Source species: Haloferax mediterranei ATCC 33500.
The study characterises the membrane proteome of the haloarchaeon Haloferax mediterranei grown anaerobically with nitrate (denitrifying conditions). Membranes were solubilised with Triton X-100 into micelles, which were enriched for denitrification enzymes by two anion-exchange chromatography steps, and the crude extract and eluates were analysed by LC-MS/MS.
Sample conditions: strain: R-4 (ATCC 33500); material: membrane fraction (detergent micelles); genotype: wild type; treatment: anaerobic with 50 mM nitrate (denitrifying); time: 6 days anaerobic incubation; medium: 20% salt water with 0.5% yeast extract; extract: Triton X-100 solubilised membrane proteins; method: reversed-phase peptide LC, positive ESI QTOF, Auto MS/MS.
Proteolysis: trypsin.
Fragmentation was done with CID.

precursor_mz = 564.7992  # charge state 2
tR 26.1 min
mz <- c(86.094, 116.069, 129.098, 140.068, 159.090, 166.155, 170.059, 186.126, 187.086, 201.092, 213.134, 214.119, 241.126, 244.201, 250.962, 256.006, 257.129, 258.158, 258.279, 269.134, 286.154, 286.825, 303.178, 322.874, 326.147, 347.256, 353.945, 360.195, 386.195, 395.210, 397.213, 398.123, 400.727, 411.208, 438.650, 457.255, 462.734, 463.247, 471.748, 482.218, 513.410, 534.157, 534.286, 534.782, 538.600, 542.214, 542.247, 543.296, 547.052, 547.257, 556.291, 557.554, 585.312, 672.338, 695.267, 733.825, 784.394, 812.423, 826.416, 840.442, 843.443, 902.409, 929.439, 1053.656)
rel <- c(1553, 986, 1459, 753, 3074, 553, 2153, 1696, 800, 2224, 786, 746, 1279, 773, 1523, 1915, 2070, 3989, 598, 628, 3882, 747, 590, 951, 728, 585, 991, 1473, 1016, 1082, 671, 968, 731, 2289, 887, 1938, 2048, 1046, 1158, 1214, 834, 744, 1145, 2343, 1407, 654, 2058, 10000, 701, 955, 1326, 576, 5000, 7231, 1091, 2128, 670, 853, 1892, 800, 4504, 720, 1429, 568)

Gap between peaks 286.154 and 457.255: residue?
The spacing comes out at 171.101. That corresponds to lysine (K) with carbamylation, residue mass 171.101.

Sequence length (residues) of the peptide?
Number of residues: 9.

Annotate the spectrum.
y3 at 360.195, y5 at 585.312, y6 at 672.338, y7 at 843.443, b2 at 286.154, b3 at 457.255, b7 at 840.442, y7-NH3 at 826.416, y8-NH3²⁺ at 463.247, a2 at 258.158, precursor-NH3²⁺ at 556.291, W immonium at 159.090

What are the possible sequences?
1. WVK[Carbamyl]SPQANR (confidence 0.90)

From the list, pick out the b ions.
b2, b3 and b7.